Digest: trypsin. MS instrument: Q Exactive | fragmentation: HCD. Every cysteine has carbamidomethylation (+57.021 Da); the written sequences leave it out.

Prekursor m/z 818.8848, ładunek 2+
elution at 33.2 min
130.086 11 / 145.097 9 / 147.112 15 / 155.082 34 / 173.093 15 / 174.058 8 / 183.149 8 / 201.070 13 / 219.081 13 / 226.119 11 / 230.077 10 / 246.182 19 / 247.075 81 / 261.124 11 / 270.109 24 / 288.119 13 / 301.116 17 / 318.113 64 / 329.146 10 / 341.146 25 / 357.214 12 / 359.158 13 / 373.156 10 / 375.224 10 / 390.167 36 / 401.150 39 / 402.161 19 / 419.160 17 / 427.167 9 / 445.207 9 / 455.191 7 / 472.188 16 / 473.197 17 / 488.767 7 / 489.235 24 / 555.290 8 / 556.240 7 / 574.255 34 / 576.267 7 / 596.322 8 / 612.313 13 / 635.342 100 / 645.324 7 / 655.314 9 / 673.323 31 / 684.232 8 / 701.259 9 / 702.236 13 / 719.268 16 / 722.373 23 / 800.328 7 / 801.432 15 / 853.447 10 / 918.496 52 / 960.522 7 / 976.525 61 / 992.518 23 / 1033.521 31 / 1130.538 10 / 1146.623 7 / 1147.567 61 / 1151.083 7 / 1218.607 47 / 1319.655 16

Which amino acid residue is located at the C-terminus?
Lysine, symbol K.

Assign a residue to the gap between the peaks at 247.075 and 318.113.
Gap: 71.038 | Match: alanine (A) | Residue mass: 71.037

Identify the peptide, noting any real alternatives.
- MDATANDVPSPYEVK 0.99

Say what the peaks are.
130.086 (y1-NH3) | 145.097 (int. AT-CO) | 147.112 (y1) | 155.082 (int. AT-H2O) | 173.093 (int. AT) | 219.081 (a2) | 230.077 (int. ND) | 246.182 (y2) | 247.075 (b2) | 261.124 (int. PY) | 270.109 (int. DAT-H2O) | 288.119 (int. DAT) | 301.116 (int. AND) | 318.113 (b3) | 329.146 (int. NDV) | 357.214 (y3-H2O) | 359.158 (int. DATA) | 375.224 (y3) | 390.167 (int. PYE) | 401.150 (b4-H2O) | 402.161 (int. TAND) | 419.160 (b4) | 445.207 (int. PSPY) | 472.188 (b5-H2O) | 489.235 (int. PYEV) | 574.255 (int. PSPYE) | 635.342 (y5) | 673.323 (int. PSPYEV) | 701.259 (b7-H2O) | 702.236 (b7-NH3) | 719.268 (b7) | 722.373 (y6) | 800.328 (b8-H2O) | 918.496 (y8) | 1033.521 (y9) | 1130.538 (y10-NH3) | 1147.567 (y10) | 1218.607 (y11) | 1319.655 (y12)

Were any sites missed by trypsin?
No, none.

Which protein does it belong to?
Protein disulfide-isomerase A3 (Pdia3, P27773), residues 434 to 448.